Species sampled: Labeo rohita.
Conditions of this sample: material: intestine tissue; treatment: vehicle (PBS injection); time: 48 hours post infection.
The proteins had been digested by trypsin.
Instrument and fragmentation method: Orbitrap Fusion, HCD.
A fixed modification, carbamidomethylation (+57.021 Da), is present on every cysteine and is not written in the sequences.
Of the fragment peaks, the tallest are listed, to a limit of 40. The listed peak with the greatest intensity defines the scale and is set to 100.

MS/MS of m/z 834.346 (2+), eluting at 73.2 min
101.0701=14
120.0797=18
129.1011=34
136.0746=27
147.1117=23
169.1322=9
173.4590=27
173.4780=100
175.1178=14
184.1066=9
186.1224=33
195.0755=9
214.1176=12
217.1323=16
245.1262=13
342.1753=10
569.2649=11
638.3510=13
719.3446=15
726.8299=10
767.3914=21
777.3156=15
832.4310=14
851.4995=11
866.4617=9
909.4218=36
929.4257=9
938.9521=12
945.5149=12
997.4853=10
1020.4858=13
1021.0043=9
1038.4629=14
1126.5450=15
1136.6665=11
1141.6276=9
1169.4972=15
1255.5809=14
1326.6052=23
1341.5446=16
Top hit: NPDGDMEGPWCYVK 0.99
Chemical formula: C72H102N18O24S2
Calculated monoisotopic mass: 1666.6756 Da
Share of listed intensity explained: 30%
Bond coverage: 7 of 13
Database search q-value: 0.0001
Protein: Prothrombin (ROHU_026980, A0A498MAL1)
Residues: 189-202
Measured neutral mass: 1666.677 Da
Assigned peaks:
101.0701=14 (?)
120.0797=18 (?)
129.1011=34 (y1-H2O+)
136.0746=27 (Y immonium)
147.1117=23 (y1+)
169.1322=9 (?)
173.4590=27 (?)
173.4780=100 (?)
175.1178=14 (?)
184.1066=9 (a2+)
186.1224=33 (?)
195.0755=9 (b2-NH3+)
214.1176=12 (?)
217.1323=16 (?)
245.1262=13 (?)
342.1753=10 (?)
569.2649=11 (y4+)
638.3510=13 (?)
719.3446=15 (?)
726.8299=10 (?)
767.3914=21 (?)
777.3156=15 (y13++)
832.4310=14 (?)
851.4995=11 (?)
866.4617=9 (?)
909.4218=36 (y7+)
929.4257=9 (?)
938.9521=12 (?)
945.5149=12 (?)
997.4853=10 (?)
1020.4858=13 (?)
1021.0043=9 (?)
1038.4629=14 (y8+)
1126.5450=15 (?)
1136.6665=11 (?)
1141.6276=9 (?)
1169.4972=15 (y9+)
1255.5809=14 (?)
1326.6052=23 (?)
1341.5446=16 (y11+)